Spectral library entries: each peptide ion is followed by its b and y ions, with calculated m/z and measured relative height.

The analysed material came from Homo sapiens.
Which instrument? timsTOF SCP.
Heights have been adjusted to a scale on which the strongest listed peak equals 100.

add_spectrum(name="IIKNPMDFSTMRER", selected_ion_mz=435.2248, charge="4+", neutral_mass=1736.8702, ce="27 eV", mz=[227.175,304.162,390.195,460.263,463.729,469.313,521.243,566.366,591.303,635.289,692.311,692.351,1041.478], intensity=[25,20,69,26,59,30,86,22,45,78,100,27,27], label=["b2","y2","y6 2+","y3","y7 2+","b4","y8 2+","b5","y4","y10 2+","y11 2+","y5","y8"])

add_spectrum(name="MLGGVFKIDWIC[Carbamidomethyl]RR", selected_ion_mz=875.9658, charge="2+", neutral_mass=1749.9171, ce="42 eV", mz=[245.132,302.153,359.175,458.243,491.251,605.312,790.414,846.491,905.441,961.518,1146.620,1293.688], intensity=[100,68,82,83,42,55,71,26,34,91,12,64], label=["b2","b3","b4","b5","y3","b6","y5","b8","y6","b9","y8","y9"])

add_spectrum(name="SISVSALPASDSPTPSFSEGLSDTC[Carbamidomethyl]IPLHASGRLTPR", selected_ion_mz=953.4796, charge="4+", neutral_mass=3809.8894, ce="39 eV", mz=[288.155,373.219,387.224,474.256,497.781,545.293,602.849,658.377,659.391,739.406,755.430,789.930,847.444,890.960,976.013], intensity=[60,75,42,67,83,56,100,55,13,56,39,67,45,34,37], label=["b3","y3","b4","b5","y9 2+","b6","y11 2+","b7","y12 2+","y13 2+","b8","y14 2+","y15 2+","y16 2+","y18 2+"])

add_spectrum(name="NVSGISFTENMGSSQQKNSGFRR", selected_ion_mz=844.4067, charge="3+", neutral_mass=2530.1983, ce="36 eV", mz=[214.119,301.151,358.172,471.256,496.773,558.288,622.342,676.345,705.357,741.865,806.404,863.408,864.480,913.932,987.466,1030.982,1116.035,1159.551], intensity=[13,73,87,17,72,20,31,39,76,100,85,86,39,14,56,51,68,92], label=["b2","b3","b4","b5","y8 2+","b6","y5","y12 2+","b7","y13 2+","b8","y15 2+","y7","y16 2+","y17 2+","y18 2+","y20 2+","y21 2+"])

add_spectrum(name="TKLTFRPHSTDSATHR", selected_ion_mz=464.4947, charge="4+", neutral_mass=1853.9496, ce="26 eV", mz=[312.178,413.226,484.263,571.295,686.322,706.345,756.869,787.369,874.401,1108.513], intensity=[63,73,40,100,100,84,69,67,73,63], label=["y2","y3","y4","y5","y6","y12 2+","y13 2+","y7","y8","y10"])

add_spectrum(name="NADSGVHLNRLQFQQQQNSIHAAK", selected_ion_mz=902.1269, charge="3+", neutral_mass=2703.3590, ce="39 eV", mz=[289.187,426.246,445.168,544.236,589.307,626.362,653.337,681.295,726.871,790.900,794.379,854.929,956.001,1012.543], intensity=[12,64,62,47,59,100,46,56,88,74,76,73,86,64], label=["y3","y4","b5","b6","b11 2+","y6","b12 2+","b7","b13 2+","b14 2+","b8","b15 2+","y16 2+","y17 2+"])

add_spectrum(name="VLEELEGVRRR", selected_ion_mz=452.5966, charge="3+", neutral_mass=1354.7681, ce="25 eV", mz=[322.209,443.272,507.794,572.315,628.857,770.393,1014.580], intensity=[41,30,30,100,43,27,19], label=["y5 2+","y7 2+","y8 2+","y9 2+","y10 2+","b7","y8"])